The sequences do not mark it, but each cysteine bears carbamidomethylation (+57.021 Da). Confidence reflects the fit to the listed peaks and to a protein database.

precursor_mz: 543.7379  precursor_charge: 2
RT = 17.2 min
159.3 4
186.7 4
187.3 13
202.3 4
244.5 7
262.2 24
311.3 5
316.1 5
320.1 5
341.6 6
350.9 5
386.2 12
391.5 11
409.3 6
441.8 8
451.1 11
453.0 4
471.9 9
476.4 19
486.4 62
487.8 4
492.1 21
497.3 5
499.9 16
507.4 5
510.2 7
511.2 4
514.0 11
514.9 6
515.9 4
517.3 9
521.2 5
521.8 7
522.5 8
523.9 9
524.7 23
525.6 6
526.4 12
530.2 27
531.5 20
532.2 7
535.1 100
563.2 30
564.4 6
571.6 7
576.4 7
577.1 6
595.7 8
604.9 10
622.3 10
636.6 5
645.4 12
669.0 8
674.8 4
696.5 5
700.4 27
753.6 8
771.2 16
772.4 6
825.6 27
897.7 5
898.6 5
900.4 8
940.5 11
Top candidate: DAEAHATEDK
Assignment confidence: 0.99
Next best: -
Mods: none
Molecular formula: C43H67N13O20
Monoisotopic mass: 1085.4625 Da
Precursor mass error: -1.2 ppm
Species: Rhizobium johnstonii
Ion assignments: {"a2": 159.3, "b2": 187.3, "y2": 262.2, "b3": 316.1, "y6(2+)": 350.9, "y3": 391.5, "y8(2+)": 451.1, "y9(2+)": 486.4, "p-H2O(2+)": 535.1, "y5": 563.2, "y5 isotope": 564.4, "b7": 696.5, "y6": 700.4, "b8": 825.6, "y8": 900.4, "b9": 940.5}

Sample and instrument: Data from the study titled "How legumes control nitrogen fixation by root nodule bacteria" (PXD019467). Sample from Rhizobium johnstonii 3841. Conditions of this sample: strain: 3841; material: bacterial cells (nodule bacteroids mixed with free-living cells); mix: unlabelled pea nodule bacteroids vs 15N-labelled free-living cells (AMS with succinate). Proteins were proteolysed with trypsin. Run on LTQ Orbitrap, fragmented with CID. Fragment masses are of low resolution, good to about 0.5 m/z.